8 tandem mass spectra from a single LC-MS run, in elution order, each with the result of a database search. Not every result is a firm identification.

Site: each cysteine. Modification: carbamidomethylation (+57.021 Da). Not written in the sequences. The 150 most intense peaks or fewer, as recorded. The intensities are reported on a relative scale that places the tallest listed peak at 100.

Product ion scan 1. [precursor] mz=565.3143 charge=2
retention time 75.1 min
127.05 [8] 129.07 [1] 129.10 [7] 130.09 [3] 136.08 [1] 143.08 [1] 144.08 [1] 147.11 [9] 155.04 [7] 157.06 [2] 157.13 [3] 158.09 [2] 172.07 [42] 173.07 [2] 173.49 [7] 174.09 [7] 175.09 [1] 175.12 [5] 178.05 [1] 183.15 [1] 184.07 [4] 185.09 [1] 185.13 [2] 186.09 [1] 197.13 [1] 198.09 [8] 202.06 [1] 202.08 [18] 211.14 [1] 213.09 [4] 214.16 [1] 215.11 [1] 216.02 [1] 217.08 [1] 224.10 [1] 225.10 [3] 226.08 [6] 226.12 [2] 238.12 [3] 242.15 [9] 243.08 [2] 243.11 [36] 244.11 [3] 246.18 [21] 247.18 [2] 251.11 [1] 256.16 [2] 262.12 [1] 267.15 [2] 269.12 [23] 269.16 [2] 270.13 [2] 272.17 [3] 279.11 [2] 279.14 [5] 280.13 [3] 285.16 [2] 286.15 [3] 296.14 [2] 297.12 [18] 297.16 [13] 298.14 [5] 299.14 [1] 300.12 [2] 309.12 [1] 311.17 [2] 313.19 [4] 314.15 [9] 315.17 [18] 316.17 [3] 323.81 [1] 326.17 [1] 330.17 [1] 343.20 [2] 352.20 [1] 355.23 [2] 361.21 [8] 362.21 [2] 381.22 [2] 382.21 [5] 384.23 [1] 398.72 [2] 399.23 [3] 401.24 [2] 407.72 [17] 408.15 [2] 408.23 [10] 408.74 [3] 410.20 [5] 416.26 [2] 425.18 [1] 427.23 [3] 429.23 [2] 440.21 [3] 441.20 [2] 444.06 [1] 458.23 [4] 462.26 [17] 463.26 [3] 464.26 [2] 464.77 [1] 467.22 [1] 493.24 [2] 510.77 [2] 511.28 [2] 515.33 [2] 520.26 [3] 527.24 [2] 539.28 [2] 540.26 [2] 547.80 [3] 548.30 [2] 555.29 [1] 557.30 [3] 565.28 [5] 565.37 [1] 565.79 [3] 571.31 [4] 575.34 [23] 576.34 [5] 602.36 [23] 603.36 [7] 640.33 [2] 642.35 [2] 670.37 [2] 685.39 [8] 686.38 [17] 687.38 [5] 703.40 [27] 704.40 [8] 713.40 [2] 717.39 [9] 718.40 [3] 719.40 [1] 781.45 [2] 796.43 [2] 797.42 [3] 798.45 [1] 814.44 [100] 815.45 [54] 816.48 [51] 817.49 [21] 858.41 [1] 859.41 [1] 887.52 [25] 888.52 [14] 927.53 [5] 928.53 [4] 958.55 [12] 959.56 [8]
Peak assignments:
147.11	y1
246.18	y2
361.21	y3
462.26	y4
575.34	y5
703.40	y6
352.20	y6 2+
816.48	y7
408.74	y7 2+
887.52	y8
958.55	y9
172.07	b2
243.11	b3
314.15	b4
427.23	b5
555.29	b6
129.10	y1-H2O
130.09	y1-NH3
343.20	y3-H2O
685.39	y6-H2O
686.38	y6-NH3
155.04	b2-NH3
225.10	b3-H2O
226.08	b3-NH3
296.14	b4-H2O
297.12	b4-NH3
410.20	b5-NH3
144.08	a2
215.11	a3
286.15	a4
399.23	a5
143.08	internal-AA
157.13	internal-AL-CO
158.09	internal-NA-CO
185.13	internal-AL
186.09	internal-NA
214.16	internal-LQ-CO
217.08	internal-TD
242.15	internal-LQ
256.16	internal-AAL
313.19	internal-ALQ
330.17	internal-ITD
355.23	internal-LQI
384.23	internal-AALQ
429.23	internal-ITDV
458.23	internal-QITD
173.07	b2 isotope
244.11	b3 isotope
247.18	y2 isotope
362.21	y3 isotope
463.26	y4 isotope
576.34	y5 isotope
687.38	y6-NH3 isotope
704.40	y6 isotope
888.52	y8 isotope
959.56	y9 isotope
Call: GNAALQITDVK
Est. probability: 0.99
Lower-ranked matches: none
PTMs: none; Mass error: +0.1 ppm; Explained intensity: 48%; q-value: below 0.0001; Source protein: Programmed cell death 1 ligand 1 (Cd274, Q9EP73); Location: 95-105; Residues whose order the peaks leave open: G1-N2
Probably co-isolated: NSLPDSVQIR, 2+, precursor 564.80. Ions: y1 175.12, b2 202.08, b3 315.17, y3 416.26, y4 515.33, b5 527.24, y5 602.36, y6 717.39, y7 814.44, y8 927.53

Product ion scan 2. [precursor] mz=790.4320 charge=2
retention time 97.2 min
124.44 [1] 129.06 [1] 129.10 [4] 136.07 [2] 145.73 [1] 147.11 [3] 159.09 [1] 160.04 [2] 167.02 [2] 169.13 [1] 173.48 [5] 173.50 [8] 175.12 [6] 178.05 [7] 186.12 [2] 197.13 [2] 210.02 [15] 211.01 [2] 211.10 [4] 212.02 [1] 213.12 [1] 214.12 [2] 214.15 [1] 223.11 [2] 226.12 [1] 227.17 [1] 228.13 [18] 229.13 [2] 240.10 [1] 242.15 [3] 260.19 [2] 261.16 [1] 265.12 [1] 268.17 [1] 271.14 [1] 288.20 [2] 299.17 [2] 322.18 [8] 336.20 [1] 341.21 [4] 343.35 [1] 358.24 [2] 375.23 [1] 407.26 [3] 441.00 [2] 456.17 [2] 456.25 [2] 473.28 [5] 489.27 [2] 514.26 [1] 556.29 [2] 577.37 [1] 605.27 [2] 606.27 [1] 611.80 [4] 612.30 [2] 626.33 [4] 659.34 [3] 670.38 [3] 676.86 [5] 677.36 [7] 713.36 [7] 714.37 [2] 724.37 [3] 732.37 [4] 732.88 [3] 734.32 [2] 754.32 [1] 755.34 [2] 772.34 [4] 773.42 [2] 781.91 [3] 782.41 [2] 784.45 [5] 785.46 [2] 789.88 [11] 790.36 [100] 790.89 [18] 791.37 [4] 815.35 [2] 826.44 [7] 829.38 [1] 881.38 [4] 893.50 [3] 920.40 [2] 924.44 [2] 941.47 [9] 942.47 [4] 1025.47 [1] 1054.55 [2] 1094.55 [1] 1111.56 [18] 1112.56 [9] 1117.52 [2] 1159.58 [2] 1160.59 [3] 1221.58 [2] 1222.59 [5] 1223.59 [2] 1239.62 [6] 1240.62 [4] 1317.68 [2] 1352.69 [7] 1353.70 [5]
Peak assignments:
175.12	y1
288.20	y2
375.23	y3
489.27	y4
626.33	y5
713.36	y6
826.44	y7
941.47	y8
1054.55	y9
1111.56	y10
556.29	y10 2+
1239.62	y11
1352.69	y12
676.86	y12 2+
228.13	b2
341.21	b3
924.44	y8-NH3
1094.55	y10-NH3
1222.59	y11-NH3
611.80	y11-NH3 2+
732.37	y13-NH3 2+
211.10	b2-NH3
781.91	parent-NH3 2+
299.17	internal-LQG
229.13	b2 isotope
612.30	y11-NH3 2+ isotope
677.36	y12 2+ isotope
714.37	y6 isotope
732.88	y13-NH3 2+ isotope
782.41	parent-NH3 2+ isotope
942.47	y8 isotope
1112.56	y10 isotope
1223.59	y11-NH3 isotope
1240.62	y11 isotope
1353.70	y12 isotope
Call: VQLQGLDLSHNSLR
Est. probability: 0.99
Lower-ranked matches: none
PTMs: none; Mass error: +1.0 ppm; Explained intensity: 36%; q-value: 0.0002; Source protein: Monocyte differentiation antigen CD14 (Cd14, P10810); Location: 245-258; Residues whose order the peaks leave open: V1-Q2

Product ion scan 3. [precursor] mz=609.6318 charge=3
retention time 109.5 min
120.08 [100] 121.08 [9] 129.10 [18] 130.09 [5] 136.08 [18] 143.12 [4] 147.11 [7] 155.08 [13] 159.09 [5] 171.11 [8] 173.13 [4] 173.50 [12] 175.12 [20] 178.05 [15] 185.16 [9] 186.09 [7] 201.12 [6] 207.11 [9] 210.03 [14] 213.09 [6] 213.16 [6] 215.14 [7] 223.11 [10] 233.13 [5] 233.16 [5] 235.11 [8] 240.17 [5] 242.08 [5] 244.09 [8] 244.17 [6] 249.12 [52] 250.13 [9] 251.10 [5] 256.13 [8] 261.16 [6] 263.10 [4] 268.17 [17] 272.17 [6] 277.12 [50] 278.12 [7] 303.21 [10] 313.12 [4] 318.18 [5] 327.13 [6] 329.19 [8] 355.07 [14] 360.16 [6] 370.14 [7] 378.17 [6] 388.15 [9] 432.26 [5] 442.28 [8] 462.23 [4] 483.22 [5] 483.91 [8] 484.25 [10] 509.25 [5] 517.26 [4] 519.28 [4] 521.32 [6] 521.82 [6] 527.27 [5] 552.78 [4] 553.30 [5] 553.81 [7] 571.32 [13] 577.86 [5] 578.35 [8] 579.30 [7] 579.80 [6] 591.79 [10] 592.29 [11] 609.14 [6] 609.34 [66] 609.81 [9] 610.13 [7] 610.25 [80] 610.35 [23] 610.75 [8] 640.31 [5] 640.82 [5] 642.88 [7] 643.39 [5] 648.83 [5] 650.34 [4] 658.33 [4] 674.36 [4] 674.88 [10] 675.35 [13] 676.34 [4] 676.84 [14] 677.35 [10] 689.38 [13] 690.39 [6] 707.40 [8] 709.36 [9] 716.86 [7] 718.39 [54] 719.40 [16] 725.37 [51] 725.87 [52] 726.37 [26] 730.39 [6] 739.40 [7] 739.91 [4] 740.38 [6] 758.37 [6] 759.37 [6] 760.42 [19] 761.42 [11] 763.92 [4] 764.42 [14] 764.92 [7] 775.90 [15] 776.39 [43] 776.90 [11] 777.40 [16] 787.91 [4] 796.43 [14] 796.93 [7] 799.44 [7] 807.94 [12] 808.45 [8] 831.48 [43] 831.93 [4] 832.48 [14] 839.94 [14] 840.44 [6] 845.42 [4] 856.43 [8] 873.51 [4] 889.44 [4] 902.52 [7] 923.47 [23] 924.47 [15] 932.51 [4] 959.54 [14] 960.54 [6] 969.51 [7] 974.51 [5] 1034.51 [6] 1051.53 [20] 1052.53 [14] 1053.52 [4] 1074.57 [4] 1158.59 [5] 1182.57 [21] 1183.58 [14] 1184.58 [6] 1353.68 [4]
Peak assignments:
175.12	y1
303.21	y2
432.26	y3
675.35	y5
776.39	y6
923.47	y7
462.23	y7 2+
1051.53	y8
1182.57	y9
591.79	y9 2+
676.84	y11 2+
725.37	y12 2+
483.91	y12 3+
775.90	y13 2+
277.12	b2
378.17	b3
658.33	y5-NH3
758.37	y6-H2O
1034.51	y8-NH3
517.26	y8-H2O 2+
716.86	y12-NH3 2+
360.16	b3-H2O
249.12	a2
256.13	internal-TPG
268.17	internal-PGI
527.27	internal-PGIMQ
120.08	F immonium
121.08	F immonium isotope
250.13	a2 isotope
278.12	b2 isotope
484.25	y12 3+ isotope
592.29	y9 2+ isotope
677.35	y11 2+ isotope
725.87	y12 2+ isotope
726.37	y12 2+ 2nd isotope
759.37	y6-H2O isotope
777.40	y6 isotope
924.47	y7 isotope
1052.53	y8 isotope
1183.58	y9 isotope
1184.58	y9 2nd isotope
Call: FETPGIMQFTNEEKR
Est. probability: 0.99
Lower-ranked matches: none
PTMs: none; Mass error: +3.7 ppm; Explained intensity: 41%; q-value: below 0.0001; Source protein: 2-oxoglutarate dehydrogenase complex component E1 (Ogdh, Q60597); Location: 238-252; Residues whose order the peaks leave open: F1-E2, G5-I6, N11-E12

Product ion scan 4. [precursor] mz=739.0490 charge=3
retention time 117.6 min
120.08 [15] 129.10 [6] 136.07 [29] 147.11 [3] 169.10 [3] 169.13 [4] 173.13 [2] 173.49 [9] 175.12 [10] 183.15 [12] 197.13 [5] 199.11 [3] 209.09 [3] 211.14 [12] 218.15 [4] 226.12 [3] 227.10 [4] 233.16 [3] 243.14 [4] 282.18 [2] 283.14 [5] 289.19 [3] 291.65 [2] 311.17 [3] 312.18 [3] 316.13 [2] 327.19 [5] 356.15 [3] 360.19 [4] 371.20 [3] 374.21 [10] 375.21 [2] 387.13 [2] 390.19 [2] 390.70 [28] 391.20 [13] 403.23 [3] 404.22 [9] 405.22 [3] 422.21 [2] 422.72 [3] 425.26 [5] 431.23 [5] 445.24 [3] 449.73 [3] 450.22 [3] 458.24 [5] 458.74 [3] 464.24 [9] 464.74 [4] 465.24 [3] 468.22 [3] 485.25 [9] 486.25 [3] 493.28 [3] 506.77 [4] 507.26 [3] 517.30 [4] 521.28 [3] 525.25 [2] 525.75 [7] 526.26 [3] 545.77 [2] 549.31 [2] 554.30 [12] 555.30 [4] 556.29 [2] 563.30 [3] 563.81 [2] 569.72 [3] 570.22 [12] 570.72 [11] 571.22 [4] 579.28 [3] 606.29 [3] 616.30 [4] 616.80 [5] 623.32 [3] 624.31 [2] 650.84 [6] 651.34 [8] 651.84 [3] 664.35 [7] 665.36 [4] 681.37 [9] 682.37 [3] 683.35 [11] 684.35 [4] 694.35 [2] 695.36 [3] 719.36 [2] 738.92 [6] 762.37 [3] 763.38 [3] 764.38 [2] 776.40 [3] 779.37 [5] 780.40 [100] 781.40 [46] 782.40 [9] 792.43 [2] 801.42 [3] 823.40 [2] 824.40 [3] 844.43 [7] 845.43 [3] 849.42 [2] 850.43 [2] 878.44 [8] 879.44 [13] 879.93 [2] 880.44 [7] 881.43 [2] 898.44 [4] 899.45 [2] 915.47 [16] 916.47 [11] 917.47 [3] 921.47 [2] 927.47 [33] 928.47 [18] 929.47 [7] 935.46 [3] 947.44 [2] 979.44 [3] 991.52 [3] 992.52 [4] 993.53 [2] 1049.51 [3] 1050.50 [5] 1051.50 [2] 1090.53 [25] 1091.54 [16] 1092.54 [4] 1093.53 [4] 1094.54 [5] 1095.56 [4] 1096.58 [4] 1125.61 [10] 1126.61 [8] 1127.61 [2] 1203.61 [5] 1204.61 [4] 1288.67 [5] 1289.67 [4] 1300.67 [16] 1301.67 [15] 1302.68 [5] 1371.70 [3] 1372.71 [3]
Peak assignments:
175.12	y1
312.18	y2
425.26	y3
554.30	y4
683.35	y5
780.40	y6
390.70	y6 2+
927.47	y7
464.24	y7 2+
1090.53	y8
545.77	y8 2+
1203.61	y9
1300.67	y10
650.84	y10 2+
1371.70	y11
243.14	b2
371.20	b3
485.25	b4
291.65	b5 2+
681.37	b6
844.43	b7
422.72	b7 2+
915.47	b8
458.24	b8 2+
506.77	b9 2+
1125.61	b10
563.30	b10 2+
1288.67	b11
763.38	y6-NH3
226.12	b2-NH3
468.22	b4-NH3
283.14	b5-NH3 2+
898.44	b8-NH3
449.73	b8-NH3 2+
169.10	internal-AP
169.13	internal-PV-CO
183.15	internal-PL-CO
197.13	internal-PV
199.11	internal-PE-CO
209.09	internal-PE-H2O
211.14	internal-PL
227.10	internal-PE
282.18	internal-APL
311.17	internal-NPV
356.15	internal-PEE
360.19	internal-PVY
374.21	internal-PLY
431.23	internal-PVYA
445.24	internal-YAPL
521.28	internal-PLYF
606.29	internal-PEELH
120.08	F immonium
136.07	Y immonium
375.21	internal-PLY isotope
391.20	y6 2+ isotope
458.74	b8 2+ isotope
464.74	y7 2+ isotope
465.24	y7 2+ 2nd isotope
486.25	b4 isotope
555.30	y4 isotope
563.81	b10 2+ isotope
651.34	y10 2+ isotope
651.84	y10 2+ 2nd isotope
682.37	b6 isotope
684.35	y5 isotope
764.38	y6-NH3 isotope
781.40	y6 isotope
782.40	y6 2nd isotope
845.43	b7 isotope
899.45	b8-NH3 isotope
916.47	b8 isotope
917.47	b8 2nd isotope
928.47	y7 isotope
929.47	y7 2nd isotope
1091.54	y8 isotope
1092.54	y8 2nd isotope
1126.61	b10 isotope
1127.61	b10 2nd isotope
1204.61	y9 isotope
1289.67	b11 isotope
1301.67	y10 isotope
1302.68	y10 2nd isotope
1372.71	y11 isotope
Call: NKQNPVYAPLYFPEELHR
Est. probability: 0.99
Lower-ranked matches: none
PTMs: none; Mass error: +1.3 ppm; Explained intensity: 73%; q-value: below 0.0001; Source protein: Heme oxygenase 1 (Hmox1, P14901); Location: 68-85; Residues whose order the peaks leave open: N1-K2

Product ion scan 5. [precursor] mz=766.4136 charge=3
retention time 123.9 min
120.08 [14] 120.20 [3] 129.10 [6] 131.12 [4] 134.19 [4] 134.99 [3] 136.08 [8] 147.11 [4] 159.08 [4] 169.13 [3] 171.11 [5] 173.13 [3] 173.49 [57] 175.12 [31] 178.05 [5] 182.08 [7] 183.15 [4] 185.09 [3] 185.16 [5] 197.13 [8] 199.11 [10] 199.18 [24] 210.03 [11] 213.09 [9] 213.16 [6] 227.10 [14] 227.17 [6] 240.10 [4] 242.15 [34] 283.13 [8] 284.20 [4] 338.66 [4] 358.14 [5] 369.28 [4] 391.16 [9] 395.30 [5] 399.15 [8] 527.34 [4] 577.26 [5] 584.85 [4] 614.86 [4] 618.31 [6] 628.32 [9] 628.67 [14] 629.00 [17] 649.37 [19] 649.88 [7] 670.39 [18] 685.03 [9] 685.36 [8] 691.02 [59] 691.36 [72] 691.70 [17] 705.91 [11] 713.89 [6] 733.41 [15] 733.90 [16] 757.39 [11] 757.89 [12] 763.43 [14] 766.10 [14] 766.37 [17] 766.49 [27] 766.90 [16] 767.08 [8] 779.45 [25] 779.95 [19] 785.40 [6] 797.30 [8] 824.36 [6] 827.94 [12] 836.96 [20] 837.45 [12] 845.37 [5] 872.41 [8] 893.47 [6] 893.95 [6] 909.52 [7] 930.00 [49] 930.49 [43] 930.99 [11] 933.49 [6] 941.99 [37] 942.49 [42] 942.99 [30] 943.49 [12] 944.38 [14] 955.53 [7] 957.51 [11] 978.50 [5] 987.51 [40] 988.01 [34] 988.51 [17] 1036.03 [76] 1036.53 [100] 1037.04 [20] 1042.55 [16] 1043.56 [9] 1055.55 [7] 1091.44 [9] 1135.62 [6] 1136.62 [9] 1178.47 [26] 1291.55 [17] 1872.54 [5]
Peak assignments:
175.12	y1
527.34	y4
649.37	y12 2+
705.91	y13 2+
779.45	y14 2+
836.96	y15 2+
930.00	y17 2+
987.51	y18 2+
1036.03	y19 2+
691.02	y19 3+
227.17	b2
827.94	y15-H2O 2+
978.50	y18-H2O 2+
199.18	a2
284.20	internal-LAV
399.15	internal-PDGE
120.08	F immonium
691.36	y19 3+ isotope
691.70	y19 3+ 2nd isotope
779.95	y14 2+ isotope
930.49	y17 2+ isotope
930.99	y17 2+ 2nd isotope
988.01	y18 2+ isotope
988.51	y18 2+ 2nd isotope
1036.53	y19 2+ isotope
1037.04	y19 2+ 2nd isotope
Call: ILPDGEDFLAVQTSQGVPVRR
Est. probability: 0.90
Lower-ranked matches: none
PTMs: none; Mass error: +0.6 ppm; Explained intensity: 47%; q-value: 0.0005; Source protein: Phosphatidylinositol 3,4,5-trisphosphate 5-phosphatase 2 (Inppl1, Q6P549); Location: 71-91; Residues whose order the peaks leave open: G5-E6, A10-V17, P18-R20
Probably co-isolated: LQISFFCSSQCR, 2+, precursor 766.85. Ions: b2 242.15, y6 797.30, y8 1091.44, y9 1178.47, y10 1291.55

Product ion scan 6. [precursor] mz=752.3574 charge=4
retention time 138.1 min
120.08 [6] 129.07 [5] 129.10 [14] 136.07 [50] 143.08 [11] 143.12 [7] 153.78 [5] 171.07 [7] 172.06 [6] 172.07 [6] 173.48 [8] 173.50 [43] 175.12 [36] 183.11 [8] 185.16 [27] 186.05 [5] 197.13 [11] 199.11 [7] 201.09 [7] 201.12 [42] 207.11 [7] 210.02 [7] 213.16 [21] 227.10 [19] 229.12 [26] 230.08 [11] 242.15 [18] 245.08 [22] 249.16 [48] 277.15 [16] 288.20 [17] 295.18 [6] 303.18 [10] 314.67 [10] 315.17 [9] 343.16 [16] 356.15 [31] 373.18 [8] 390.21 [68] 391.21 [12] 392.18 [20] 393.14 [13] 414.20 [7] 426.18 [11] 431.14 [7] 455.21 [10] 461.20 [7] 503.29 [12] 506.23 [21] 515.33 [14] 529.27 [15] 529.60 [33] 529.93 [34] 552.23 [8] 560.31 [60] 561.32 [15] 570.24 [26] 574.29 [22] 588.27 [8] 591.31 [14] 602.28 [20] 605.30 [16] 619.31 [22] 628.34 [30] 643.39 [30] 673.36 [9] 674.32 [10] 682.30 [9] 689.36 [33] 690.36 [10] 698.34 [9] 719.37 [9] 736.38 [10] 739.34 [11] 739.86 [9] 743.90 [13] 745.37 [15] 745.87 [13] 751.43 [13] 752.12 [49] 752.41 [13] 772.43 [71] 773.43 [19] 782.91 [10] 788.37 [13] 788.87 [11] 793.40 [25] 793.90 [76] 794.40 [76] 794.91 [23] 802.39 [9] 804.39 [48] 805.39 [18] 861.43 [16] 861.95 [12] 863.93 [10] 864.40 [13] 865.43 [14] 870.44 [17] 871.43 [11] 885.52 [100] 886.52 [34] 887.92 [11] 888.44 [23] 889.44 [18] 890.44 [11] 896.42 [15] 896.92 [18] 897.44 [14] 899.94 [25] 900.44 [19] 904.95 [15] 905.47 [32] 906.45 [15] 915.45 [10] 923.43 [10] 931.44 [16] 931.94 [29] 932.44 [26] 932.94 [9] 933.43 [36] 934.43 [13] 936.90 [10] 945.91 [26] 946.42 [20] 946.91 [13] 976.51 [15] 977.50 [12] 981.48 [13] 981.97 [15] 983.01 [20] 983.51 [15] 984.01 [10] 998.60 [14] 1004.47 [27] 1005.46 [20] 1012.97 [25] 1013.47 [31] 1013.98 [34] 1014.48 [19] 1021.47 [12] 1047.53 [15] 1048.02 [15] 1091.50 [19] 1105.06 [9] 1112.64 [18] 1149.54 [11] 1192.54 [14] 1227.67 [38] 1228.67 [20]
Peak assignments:
175.12	y1
303.18	y2
390.21	y3
503.29	y4
560.31	y5
689.36	y6
804.39	y7
933.43	y8
1004.47	y9
1091.50	y10
1192.54	y11
945.91	y17 2+
213.16	b2
605.30	b5
906.45	b8
373.18	y3-NH3
936.90	y17-H2O 2+
588.27	b5-NH3
802.39	b7-NH3
888.44	b8-H2O
185.16	a2
343.16	internal-LDN
356.15	internal-PEE
393.14	internal-DNY
455.21	internal-PEEV
506.23	internal-LDNY
570.24	internal-PEEVD
136.07	Y immonium
561.32	y5 isotope
690.36	y6 isotope
805.39	y7 isotope
889.44	b8-H2O isotope
890.44	b8-H2O 2nd isotope
934.43	y8 isotope
946.42	y17 2+ isotope
1005.46	y9 isotope
Call: VLDNYLTSPLPEEVDETSAEDEGISQR
Est. probability: 0.99
Lower-ranked matches: none
PTMs: none; Mass error: +0.5 ppm; Explained intensity: 28%; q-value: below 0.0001; Source protein: Chloride intracellular channel protein 1 (Clic1, Q9Z1Q5); Location: 139-165; Residues whose order the peaks leave open: V1-L2, D3-Y5, L6-S8, P9-L10, P11-E16

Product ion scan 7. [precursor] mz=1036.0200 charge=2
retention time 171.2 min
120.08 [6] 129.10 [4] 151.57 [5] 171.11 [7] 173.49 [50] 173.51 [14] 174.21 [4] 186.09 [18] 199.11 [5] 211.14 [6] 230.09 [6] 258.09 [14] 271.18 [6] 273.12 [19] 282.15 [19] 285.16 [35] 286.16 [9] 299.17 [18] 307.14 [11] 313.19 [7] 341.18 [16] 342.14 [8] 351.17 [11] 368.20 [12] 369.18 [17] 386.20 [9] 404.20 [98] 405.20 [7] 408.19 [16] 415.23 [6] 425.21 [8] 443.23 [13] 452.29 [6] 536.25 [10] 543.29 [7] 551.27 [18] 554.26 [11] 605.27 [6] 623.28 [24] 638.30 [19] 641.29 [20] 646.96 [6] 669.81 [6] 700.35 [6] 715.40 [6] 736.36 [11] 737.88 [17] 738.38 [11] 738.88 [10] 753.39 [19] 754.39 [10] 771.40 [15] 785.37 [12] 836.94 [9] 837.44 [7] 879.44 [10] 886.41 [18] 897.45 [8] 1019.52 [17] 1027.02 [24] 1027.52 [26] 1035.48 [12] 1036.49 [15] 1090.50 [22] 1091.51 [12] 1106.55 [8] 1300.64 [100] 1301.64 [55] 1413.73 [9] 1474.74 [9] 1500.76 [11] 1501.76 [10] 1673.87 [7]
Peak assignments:
307.14	y2
404.20	y3
551.27	y4
638.30	y5
785.37	y6
886.41	y7
1090.50	y9
1300.64	y11
1413.73	y12
1500.76	y13
186.09	b2
299.17	b3
443.23	b5
771.40	b8
129.10	y1-H2O
282.15	b3-NH3
368.20	b4-H2O
369.18	b4-NH3
425.21	b5-H2O
554.26	b6-NH3
641.29	b7-NH3
753.39	b8-H2O
271.18	a3
415.23	a5
1027.02	parent-H2O 2+
171.11	internal-GL
211.14	internal-LP
230.09	internal-PC-CO
258.09	internal-PC
273.12	internal-SGQ
120.08	F immonium
405.20	y3 isotope
754.39	b8-H2O isotope
1027.52	parent-H2O 2+ isotope
1091.51	y9 isotope
1301.64	y11 isotope
1501.76	y13 isotope
Call: QGLSGQSLPLGFTFSFPCK
Est. probability: 0.99
Lower-ranked matches: none
PTMs: only the fixed ones; Mass error: +0.5 ppm; Explained intensity: 63%; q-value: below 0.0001; Source protein: Hexokinase-3 (Hk3, Q3TRM8); Location: 594-612; Residues whose order the peaks leave open: Q1-G2, S4-G5, P9-L10, G11-F12, C18-K19

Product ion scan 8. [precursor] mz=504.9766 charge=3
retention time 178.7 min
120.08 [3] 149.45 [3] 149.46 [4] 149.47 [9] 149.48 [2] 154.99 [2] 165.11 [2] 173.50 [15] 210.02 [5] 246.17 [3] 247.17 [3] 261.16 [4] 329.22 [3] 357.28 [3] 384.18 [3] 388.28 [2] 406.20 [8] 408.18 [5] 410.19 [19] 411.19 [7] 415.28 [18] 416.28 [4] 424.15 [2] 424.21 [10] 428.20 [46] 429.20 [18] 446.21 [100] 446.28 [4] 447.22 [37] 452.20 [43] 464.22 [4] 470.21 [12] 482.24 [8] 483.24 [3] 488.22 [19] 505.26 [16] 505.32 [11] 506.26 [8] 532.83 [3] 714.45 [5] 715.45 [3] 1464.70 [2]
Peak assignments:
329.22	y6 2+
714.45	y7
261.16	b2
532.83	y11-H2O 2+
120.08	F immonium
715.45	y7 isotope
Call: IFGLPTGLGALLVNK
Est. probability: 0.60
Lower-ranked matches: none

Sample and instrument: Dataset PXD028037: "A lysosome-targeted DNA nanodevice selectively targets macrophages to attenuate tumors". The sample analysed here came from Mus musculus. Protease used: trypsin. Spectra from Orbitrap Fusion Lumos, fragmentation method HCD.